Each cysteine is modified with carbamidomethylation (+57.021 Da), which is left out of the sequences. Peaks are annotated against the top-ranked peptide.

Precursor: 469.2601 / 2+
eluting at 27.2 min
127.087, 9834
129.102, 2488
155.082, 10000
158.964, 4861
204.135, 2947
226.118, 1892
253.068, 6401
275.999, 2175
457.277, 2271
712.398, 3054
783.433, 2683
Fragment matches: y2+ (204.135), y5+ (457.277), y8+ (712.398), y9+ (783.433), b2+ (155.082), b3+ (226.118), y1-H2O+ (129.102), a2+ (127.087)
Sequences that fit:
1. GPAGPTGPVGK (fairly confident)
Modifications: none | Calculated mass: 936.5029 Da | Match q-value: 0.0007 | Protein: Collagen type I alpha 2 chain (COL1A2, F6RTI8) | Protein positions: 1052-1062 | Organism: Equus caballus | Order not fixed by the main ion series: G1-P2, G4-T6, G7-V9, G10-K11

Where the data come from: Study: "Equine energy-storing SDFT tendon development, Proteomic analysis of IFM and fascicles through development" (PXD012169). The sample under study is from Equus caballus. Sample details: material: superficial digital flexor tendon interfascicular matrix. Digested with trypsin. These spectra were measured on Q Exactive.